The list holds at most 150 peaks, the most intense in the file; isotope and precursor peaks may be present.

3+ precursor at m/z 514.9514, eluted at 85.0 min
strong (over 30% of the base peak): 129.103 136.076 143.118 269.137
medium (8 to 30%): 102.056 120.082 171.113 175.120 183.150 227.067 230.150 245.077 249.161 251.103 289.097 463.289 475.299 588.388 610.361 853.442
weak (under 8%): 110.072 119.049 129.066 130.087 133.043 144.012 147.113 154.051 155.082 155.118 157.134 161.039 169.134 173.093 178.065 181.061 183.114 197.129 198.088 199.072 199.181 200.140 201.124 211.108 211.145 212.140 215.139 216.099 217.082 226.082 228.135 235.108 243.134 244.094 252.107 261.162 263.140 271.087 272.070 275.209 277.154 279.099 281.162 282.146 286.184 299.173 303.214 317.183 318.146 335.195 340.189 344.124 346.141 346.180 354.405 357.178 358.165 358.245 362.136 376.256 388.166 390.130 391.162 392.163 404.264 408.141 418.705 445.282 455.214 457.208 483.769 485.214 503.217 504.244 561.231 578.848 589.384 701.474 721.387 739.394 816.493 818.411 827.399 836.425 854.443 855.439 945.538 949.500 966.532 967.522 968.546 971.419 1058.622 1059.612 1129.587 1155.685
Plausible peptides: {"C(cam)QVPLEDLLATKR": "probable, 90%"}
Calculated monoisotopic mass: 1541.8236 Da
Precursor mass error: +5.7 ppm
Matched intensity: 13%
Backbone bonds with an ion: 11 of 12
Measured neutral mass: 1541.832 Da
Residues the ladder does not order: C1-Q2
Interpreted peaks: 102.056 = immonium E, 133.043 = a1, 175.120 = y1, 271.087 = b2-H2O, 272.070 = b2-NH3, 286.184 = y2-NH3, 289.097 = b2, 303.214 = y2, 388.166 = b3, 404.264 = y3, 475.299 = y4, 485.214 = b4, 588.388 = y5, 701.474 = y6, 816.493 = y7, 945.538 = y8, 1058.622 = y9, 1155.685 = y10

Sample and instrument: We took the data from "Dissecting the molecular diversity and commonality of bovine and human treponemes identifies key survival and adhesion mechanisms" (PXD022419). Recorded for this sample: organism: Treponema sp. T19; material: cell pellet. Proteins were subjected to digestion with trypsin. MS instrument: Q Exactive.